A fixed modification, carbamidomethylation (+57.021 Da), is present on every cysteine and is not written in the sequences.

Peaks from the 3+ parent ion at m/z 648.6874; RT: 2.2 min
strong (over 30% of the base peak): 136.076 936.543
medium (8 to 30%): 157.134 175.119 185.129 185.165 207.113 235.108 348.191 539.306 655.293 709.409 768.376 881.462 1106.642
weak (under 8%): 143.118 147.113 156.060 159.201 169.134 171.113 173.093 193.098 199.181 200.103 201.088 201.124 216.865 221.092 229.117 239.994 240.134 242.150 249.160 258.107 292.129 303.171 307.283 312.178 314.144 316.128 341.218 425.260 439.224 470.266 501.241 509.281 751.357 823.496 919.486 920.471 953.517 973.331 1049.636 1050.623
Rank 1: ALYAYGAQGINLGLNLHR
Match probability: 0.99
Chemical formula: C88H138N26O24
Mass error: +1.4 ppm
Explained intensity: 67%
Backbone bonds with an ion: 9 of 17
Neutral mass: 1943.040 Da
Peak assignments: 175.12 y1, 312.18 y2, 425.26 y3, 539.31 y4, 709.41 y6, 936.54 y8, 1106.64 y10, 185.13 b2, 348.19 b3, 157.13 a2, 143.12 GI-28 internal, 171.11 GI internal, 193.10 YG-28 internal, 200.10 AQ internal, 207.11 YA-28 internal, 221.09 YG internal, 235.11 YA internal, 292.13 AYG internal, 314.14 GAQG internal, 341.22 INL internal, 136.08 immonium Y

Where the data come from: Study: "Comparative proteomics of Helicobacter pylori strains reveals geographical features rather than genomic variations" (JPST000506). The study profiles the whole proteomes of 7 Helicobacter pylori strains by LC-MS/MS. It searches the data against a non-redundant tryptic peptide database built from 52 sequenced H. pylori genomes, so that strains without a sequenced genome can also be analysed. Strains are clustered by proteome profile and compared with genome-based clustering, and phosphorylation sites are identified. Bacterial cell lysates digested with trypsin, with phosphopeptide analysis; LC-MS/MS on Q Exactive and TripleTOF 5600 instruments. Sample conditions: organism: Helicobacter pylori. Proteins were cut into peptides with trypsin.